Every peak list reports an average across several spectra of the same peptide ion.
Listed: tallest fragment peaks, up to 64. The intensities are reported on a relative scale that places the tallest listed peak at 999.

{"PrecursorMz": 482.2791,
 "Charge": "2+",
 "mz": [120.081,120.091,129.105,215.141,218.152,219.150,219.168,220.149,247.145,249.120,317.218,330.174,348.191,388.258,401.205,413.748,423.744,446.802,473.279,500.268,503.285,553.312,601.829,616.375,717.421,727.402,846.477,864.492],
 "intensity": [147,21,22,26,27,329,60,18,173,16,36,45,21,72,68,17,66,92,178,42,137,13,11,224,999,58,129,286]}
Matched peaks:
218.152: y2 +AK
317.218: y3 +V
388.258: y4 +A
503.285: y5 +D
616.375: y6 +L
717.421: y7 +T
864.492: y8 +F
247.145: b2 +VF
348.191: b3 +T
129.105: y1-18
846.477: y8-18
423.744: y8-18(2+)
219.150: a2
473.279: parent-18(2+)
215.141: int. TL
330.174: int. TLD
401.205: int. TLDA
120.081: Imm-F
220.149: a2 M+1
Top hit: VFTLDAVAK
Conf.: 99%
Chemical formula: C45H74N10O13
Intensity explained: 90%
Bonds covered: 7 of 8
Stretches of unproven order: A8-K9

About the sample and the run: Source species: Zea mays. Fragmentation technique: CID.